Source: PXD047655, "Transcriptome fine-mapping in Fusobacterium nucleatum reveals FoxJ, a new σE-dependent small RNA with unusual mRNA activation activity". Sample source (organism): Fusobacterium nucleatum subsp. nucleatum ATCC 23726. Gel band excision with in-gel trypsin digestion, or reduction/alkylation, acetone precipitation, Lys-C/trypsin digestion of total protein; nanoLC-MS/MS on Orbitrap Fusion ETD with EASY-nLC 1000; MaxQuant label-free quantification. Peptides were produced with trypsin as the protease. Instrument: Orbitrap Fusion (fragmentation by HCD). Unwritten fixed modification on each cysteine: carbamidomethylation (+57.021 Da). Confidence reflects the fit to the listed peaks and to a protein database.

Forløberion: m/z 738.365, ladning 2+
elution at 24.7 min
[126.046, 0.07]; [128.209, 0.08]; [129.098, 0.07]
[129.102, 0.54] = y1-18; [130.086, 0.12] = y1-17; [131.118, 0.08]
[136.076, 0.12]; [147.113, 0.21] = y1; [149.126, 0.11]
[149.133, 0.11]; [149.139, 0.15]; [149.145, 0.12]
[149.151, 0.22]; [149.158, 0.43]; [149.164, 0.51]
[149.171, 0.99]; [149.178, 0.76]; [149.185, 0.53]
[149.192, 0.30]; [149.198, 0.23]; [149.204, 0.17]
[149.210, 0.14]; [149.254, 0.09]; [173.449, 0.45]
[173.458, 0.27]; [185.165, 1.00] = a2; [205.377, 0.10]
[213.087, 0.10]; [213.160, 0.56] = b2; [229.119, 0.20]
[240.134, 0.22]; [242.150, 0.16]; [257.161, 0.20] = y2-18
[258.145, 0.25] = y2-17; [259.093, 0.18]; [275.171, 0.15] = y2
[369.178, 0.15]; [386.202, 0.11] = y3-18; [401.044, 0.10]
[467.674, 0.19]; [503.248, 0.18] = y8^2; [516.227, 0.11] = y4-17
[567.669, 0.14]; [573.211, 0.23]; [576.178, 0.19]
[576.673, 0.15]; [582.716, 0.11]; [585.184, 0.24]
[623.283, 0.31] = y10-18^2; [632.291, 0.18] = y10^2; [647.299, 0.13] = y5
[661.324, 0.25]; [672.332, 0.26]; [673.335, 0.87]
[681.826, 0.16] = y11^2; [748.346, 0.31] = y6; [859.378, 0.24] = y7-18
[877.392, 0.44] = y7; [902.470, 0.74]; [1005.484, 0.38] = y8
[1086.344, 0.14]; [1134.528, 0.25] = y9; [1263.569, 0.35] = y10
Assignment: IVEEKETNEEQK
Assignment confidence: high
Runners-up: none close
Mods: none | Chemical formula: C61H102N16O26 | Intensity explained: 37% | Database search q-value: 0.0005 | Taxon: Fusobacterium nucleatum